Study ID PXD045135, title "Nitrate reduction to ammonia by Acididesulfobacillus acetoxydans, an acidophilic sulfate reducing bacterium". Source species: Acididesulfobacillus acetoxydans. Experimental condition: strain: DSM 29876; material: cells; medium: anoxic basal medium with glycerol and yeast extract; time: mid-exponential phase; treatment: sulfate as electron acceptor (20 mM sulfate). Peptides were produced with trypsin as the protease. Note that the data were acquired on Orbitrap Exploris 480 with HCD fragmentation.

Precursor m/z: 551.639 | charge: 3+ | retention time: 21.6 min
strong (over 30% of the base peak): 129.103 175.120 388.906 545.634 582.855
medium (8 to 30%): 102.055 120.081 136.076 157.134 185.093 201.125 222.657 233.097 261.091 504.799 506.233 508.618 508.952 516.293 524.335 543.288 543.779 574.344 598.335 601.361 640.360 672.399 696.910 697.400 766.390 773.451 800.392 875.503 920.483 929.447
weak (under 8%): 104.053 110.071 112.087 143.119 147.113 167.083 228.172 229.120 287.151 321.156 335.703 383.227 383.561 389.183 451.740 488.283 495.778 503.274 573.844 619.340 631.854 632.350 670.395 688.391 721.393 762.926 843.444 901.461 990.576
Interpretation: EMLDPGRIAPEIRR [highly likely, 90%]
Modified residues: none
Calculated monoisotopic mass: 1651.8828 Da
Explained intensity: 39%
Cleavages seen: 7 of 13
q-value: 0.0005
Protein: Cysteine synthase (DEACI_0293, A0A8S0X182)
Location: 12-25
Taxon: Acididesulfobacillus acetoxydans
Fragment ions: 102.06: a1, 104.05: imm(M), 112.09: imm(R-NH3), 175.12: y1, 222.66: y3(2+), 233.10: a2, 261.09: b2, 335.70: y5(2+), 508.62: y13(3+), 508.95: y13(3+)+i, 545.63: prec-H2O(3+), 573.84: y10-H2O(2+), 574.34: y10-NH3(2+), 582.86: y10(2+), 631.85: y11-NH3(2+), 632.35: y11-NH3(2+)+i, 640.36: y11(2+), 670.40: y5, 688.39: y12-NH3(2+), 696.91: y12(2+)